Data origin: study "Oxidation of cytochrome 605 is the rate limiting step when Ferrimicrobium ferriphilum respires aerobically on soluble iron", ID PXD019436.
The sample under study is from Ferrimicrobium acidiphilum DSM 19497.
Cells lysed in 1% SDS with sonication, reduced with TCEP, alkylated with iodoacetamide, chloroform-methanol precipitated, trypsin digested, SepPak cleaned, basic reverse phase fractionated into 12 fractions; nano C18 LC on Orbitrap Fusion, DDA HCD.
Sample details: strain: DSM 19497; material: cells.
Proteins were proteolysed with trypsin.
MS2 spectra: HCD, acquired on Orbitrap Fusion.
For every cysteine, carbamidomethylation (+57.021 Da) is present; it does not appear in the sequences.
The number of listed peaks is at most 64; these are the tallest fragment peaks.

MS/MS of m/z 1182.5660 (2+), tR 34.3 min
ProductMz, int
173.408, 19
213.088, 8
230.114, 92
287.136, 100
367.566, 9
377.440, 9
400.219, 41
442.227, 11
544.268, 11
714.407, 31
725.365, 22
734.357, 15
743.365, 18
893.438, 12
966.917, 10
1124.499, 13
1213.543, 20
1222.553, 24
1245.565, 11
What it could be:
- ASQATGGAVGCGTISQYQQVLGPN, 60%
Observed mass: 2363.117 Da
Interpreted peaks: 230.114 y_2 | 400.219 y_4 | 287.136 b_3 | 743.365 b_9 | 213.088 y_2-NH3 | 725.365 b_9-H2O | 1213.543 b_14-H2O